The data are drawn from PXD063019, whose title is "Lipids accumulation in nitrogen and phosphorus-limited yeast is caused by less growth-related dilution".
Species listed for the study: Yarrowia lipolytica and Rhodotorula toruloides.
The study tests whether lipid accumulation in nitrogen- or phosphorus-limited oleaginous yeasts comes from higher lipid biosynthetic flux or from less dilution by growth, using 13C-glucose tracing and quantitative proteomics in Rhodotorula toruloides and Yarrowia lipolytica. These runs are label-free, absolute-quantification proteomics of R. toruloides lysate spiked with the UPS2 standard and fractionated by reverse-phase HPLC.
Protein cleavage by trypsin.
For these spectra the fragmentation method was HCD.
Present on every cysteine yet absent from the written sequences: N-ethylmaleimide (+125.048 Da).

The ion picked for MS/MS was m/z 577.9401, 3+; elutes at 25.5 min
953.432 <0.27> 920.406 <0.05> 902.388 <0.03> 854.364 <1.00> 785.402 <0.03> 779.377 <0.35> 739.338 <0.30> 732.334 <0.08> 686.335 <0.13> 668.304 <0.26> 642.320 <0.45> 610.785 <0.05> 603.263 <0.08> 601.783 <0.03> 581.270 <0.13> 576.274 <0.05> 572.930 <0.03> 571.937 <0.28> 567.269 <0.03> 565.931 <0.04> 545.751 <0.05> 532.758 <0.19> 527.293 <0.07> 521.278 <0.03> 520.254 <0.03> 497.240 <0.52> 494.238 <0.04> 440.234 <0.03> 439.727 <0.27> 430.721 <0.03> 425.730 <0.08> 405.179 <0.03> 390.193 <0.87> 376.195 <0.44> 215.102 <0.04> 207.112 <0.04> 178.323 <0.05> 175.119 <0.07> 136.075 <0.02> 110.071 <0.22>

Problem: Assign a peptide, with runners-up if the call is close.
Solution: RQLEDHVDASSMSTR (confidence 0.99)

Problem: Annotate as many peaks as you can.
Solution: 854.364 -> y8; 390.193 -> b6++; 497.240 -> b8++; 642.320 -> b5; 779.377 -> b6; 739.338 -> y7; 571.937 -> p-H2O+++; 953.432 -> y9; 439.727 -> b7++; 668.304 -> y6; 110.071 -> immonium H; 532.758 -> b9++; 581.270 -> y5; 603.263 -> y11++; 527.293 -> b4; 175.119 -> y1; 610.785 -> b11-H2O++; 576.274 -> b10++; 545.751 -> y10++; 494.238 -> y4; 215.102 -> int VD; 567.269 -> b10-H2O++; 430.721 -> b7-H2O++

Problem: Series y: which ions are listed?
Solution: y1, y4, y5, y6, y7, y8, y9, y10 and y11.

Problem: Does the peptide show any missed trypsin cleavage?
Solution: 1, after R1.